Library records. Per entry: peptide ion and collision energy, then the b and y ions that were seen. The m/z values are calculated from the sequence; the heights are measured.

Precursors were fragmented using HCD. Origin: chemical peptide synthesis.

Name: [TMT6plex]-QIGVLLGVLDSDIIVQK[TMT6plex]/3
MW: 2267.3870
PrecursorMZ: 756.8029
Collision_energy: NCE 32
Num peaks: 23
302.21 3 y3^2+
358.23 3 b1
376.28 47 y1
471.31 4 b2
504.33 85 y2
528.33 4 b3
603.40 100 y3
627.40 31 b4
716.49 69 y4
740.49 43 b5
829.57 16 y5
853.57 42 b6
910.59 53 b7
944.60 9 y6
1009.66 62 b8
1031.63 11 y7
1122.74 8 b9
1146.66 17 y8
1237.77 7 b10
1259.74 7 y9
1324.80 1 b11
1439.83 21 b12
1552.91 5 b13

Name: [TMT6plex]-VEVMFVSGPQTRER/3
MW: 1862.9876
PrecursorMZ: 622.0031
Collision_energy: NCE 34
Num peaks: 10
175.12 60 y1
422.23 20 y7^2+
458.28 20 b2
465.74 20 y8^2+
557.35 60 b3
688.39 100 b4
703.86 20 y12^2+
768.39 40 y13^2+
835.46 60 b5
845.45 40 b13^2+

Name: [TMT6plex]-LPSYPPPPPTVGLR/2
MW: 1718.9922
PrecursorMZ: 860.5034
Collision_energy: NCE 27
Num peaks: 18
175.12 4 y1
343.25 100 b1
418.75 3 y8^2+
440.31 2 b2
467.28 3 y9^2+
515.81 22 y10^2+
527.34 8 b3
597.34 2 y11^2+
689.38 9 y13^2+
690.40 50 b4
739.45 2 y7
787.46 4 b5
836.50 5 y8
933.55 10 y9
1030.60 47 y10
1193.67 2 y11
1280.70 1 y12
1377.75 34 y13

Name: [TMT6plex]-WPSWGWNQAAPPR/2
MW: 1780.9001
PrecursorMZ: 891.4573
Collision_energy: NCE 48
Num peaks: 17
175.12 100 y1
272.17 35 y2
369.22 89 y3
416.25 100 b1
440.26 32 y4
511.30 16 y5
513.30 3 b2
600.33 16 b3
639.36 6 y6
753.40 8 y7
786.41 8 b4
843.44 21 b5
939.48 3 y8
996.50 10 y9
1143.56 3 b7
1182.58 3 y10
1366.67 5 y12

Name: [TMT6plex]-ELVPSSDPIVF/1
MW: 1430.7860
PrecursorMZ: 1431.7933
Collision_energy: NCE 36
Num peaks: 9
265.15 2 y2
359.21 62 b1
472.30 100 b2
475.29 1 y4
571.37 55 b3
755.45 2 b5
842.48 1 b6
957.51 11 b7
1167.65 1 b9

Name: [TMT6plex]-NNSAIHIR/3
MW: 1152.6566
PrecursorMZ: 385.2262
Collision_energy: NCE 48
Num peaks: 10
175.12 70 y1
213.13 13 y3^2+
288.20 37 y2
344.21 100 b1
425.26 26 y3
458.26 69 b2
538.35 6 y4
545.29 28 b3
609.38 2 y5
616.33 4 b4

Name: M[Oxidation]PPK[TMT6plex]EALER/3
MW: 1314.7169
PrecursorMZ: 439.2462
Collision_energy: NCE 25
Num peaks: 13
175.12 7 y1
245.10 5 b2
304.16 2 y2
350.21 4 b4^2+
414.73 3 b5^2+
417.25 5 y3
450.25 2 b6^2+
487.80 12 y6^2+
488.28 13 y4
536.32 100 y7^2+
571.31 1 b8^2+
584.85 29 y8^2+
617.33 12 y5

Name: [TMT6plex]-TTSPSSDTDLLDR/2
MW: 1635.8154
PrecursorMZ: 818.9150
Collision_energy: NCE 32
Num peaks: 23
175.12 97 y1
290.15 7 y2
331.22 34 b1
403.23 5 y3
432.27 27 b2
516.31 100 y4
519.30 54 b3
631.34 6 y5
703.38 10 b5
732.39 67 y6
790.41 10 b6
847.42 4 y7
905.44 56 b7
934.45 5 y8
1006.49 4 b8
1021.48 5 y9
1118.53 45 y10
1121.52 83 b9
1205.56 21 y11
1234.60 18 b10
1306.61 31 y12
1347.68 5 b11
1462.71 42 b12